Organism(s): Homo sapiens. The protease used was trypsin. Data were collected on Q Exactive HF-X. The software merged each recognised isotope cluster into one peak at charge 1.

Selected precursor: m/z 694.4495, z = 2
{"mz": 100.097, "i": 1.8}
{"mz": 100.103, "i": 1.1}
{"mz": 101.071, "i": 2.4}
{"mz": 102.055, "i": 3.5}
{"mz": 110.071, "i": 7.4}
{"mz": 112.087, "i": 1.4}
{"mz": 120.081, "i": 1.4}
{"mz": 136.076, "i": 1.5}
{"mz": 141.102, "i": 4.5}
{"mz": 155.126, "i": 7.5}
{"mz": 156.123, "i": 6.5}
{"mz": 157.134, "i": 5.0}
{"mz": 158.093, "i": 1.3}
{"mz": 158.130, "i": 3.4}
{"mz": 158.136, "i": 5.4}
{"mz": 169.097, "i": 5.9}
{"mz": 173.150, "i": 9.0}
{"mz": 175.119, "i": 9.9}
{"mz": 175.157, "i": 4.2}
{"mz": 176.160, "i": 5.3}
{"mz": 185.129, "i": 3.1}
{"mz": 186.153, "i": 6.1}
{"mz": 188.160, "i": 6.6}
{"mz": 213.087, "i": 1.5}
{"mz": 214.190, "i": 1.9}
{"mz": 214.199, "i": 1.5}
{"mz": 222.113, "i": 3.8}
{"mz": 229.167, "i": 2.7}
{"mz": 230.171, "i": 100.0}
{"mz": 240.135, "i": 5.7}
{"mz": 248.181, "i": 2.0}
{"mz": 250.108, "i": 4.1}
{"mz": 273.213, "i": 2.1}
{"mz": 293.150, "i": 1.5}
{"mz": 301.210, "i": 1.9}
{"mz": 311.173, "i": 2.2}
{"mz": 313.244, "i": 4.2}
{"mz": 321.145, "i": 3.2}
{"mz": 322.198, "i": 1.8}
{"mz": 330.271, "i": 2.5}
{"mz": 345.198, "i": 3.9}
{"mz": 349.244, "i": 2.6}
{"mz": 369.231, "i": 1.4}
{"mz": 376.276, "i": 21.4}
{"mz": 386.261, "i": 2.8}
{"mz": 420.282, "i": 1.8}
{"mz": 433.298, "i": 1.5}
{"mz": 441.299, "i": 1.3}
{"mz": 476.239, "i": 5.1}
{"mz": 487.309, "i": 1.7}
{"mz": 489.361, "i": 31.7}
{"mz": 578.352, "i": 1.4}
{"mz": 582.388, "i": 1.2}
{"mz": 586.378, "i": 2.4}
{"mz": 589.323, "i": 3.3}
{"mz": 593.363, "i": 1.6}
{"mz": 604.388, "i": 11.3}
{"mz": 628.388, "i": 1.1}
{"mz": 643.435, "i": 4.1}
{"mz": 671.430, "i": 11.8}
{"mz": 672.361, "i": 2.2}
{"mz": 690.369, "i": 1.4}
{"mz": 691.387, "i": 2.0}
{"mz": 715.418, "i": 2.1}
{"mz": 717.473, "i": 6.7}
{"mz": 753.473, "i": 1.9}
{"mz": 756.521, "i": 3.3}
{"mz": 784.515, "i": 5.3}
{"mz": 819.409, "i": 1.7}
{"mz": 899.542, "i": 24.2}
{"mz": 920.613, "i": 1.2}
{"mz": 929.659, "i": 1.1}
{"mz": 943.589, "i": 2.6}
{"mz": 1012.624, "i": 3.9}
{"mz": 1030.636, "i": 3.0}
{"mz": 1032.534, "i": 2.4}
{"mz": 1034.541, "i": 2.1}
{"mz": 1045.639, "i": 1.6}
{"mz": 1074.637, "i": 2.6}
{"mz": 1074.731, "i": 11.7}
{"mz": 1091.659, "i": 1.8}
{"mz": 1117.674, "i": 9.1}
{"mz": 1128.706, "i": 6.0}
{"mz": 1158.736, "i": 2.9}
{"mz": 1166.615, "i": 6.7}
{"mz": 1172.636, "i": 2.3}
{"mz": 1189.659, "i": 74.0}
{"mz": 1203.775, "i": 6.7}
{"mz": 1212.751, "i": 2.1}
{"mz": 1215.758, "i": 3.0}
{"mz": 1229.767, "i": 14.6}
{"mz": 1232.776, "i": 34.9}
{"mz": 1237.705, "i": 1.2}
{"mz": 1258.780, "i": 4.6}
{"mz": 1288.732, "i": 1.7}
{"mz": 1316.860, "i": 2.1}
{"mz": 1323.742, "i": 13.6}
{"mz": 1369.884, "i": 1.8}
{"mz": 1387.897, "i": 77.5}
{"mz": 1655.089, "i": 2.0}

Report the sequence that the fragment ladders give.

The 2+ precursor ion, m/z 694.4495, has neutral mass 1386.884 Da.

y series read C-terminus first; origin at water plus a proton (19.018):
y1 376.276: +357.258 = K(+229.16)
y2 489.361: +113.085 = L/I
y3 604.388: +115.027 = D
y4 717.473: +113.085 = L/I
y5 1074.731: +357.258 = K(+229.16)
y6 1203.775: +129.044 = E
y7 1316.860: +113.085 = L/I
Last y ion to MH+: 71.03 = A

b series | from N-terminus | start H+ (1.007):
b2 185.129: +184.122 = a gap that may be A + L/I (this step gives no order)
b4 671.430: +486.301 = a gap that may be E + K(+229.16) (this step gives no order)
b5 784.515: +113.085 = L/I
b6 899.542: +115.027 = D
b7 1012.624: +113.082 = L/I
Delta mass, final b ion to full peptide (MH+ minus water): 357.26 = K(+229.16)

The spectrum is assigned to ALEK(+229.16)IDLK(+229.16), calculated mass 1386.885 Da. Telling L from I takes more than these masses.

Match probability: 0.99
Assignments:
- y1, 376.276
- y2, 489.361
- y3, 604.388
- y4, 717.473
- y5, 1074.731
- y6, 1203.775
- y7, 1316.860
- b2, 185.129
- b4, 671.430
- b5, 784.515
- b6, 899.542
- b7, 1012.624
- y3-H2O, 586.378
- a2, 157.134
- a4, 643.435
- a5, 756.521
- precursor, 1387.897
- int(EK(+229.16)ID), 715.418
- imm E, 102.055
- tag ion, 230.171